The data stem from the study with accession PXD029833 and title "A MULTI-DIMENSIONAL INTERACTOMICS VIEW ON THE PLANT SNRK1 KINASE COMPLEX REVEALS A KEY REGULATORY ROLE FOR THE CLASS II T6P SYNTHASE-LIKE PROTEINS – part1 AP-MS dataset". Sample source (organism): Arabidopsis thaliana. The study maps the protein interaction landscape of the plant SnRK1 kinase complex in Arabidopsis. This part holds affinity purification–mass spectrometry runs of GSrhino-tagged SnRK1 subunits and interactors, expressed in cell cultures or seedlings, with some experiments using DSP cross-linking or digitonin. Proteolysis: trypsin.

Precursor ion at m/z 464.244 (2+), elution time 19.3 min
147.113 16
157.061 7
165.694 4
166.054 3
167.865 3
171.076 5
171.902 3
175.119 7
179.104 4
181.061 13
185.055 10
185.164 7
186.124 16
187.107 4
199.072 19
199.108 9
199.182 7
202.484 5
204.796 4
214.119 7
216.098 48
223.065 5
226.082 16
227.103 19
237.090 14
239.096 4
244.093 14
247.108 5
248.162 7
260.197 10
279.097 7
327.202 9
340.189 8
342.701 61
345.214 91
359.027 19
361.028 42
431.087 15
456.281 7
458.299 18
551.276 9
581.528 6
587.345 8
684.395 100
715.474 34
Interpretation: NEPEIPTK
How sure: 99%
Modifications: none
Formula: C40H66N10O15
Bonds covered: 6 of 7
Order not fixed by the main ion series: N1-E2
Annotation: y6 at 684.395 | y3 at 345.214 | y6²⁺ at 342.701 | a2 at 216.098 | int. EP at 227.103 | y4 at 458.299 | b2-H2O at 226.082 | y1 at 147.113 | b2 at 244.093 | int. PT at 199.108 | y3-H2O at 327.202 | y5 at 587.345 | int. PEI at 340.189 | y2 at 248.162